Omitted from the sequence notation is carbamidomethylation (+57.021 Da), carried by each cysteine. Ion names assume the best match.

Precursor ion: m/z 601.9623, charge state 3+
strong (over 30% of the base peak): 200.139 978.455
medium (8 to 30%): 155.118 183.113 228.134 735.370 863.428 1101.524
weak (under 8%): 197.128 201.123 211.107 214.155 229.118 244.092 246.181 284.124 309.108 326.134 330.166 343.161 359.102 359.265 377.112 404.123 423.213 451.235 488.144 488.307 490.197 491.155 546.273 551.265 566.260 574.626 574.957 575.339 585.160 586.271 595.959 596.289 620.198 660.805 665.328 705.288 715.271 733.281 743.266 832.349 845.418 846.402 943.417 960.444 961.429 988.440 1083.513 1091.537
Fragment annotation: y3 (451.24) | y4 (566.26) | y5 (665.33) | y10 2+ (660.81) | a2 (214.16) | p-H2O 3+ (595.96) | p-NH3 3+ (596.29)
Call: QLELHKDQM[Oxidation]VDIM[Dioxidation]R
Estimated confidence: 0.30
Other possibilities: QLELH[Oxidation]KDQMVDIM[Dioxidation]R 0.05
Neutral mass: 1802.865 Da

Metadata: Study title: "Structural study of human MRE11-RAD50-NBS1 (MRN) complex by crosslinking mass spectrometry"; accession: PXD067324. Taxonomy: Homo sapiens. Enzyme used for proteolysis: trypsin. Acquisition was done on Orbitrap Exploris 480. Fragments with a clear isotope pattern were recalculated as singly charged ions.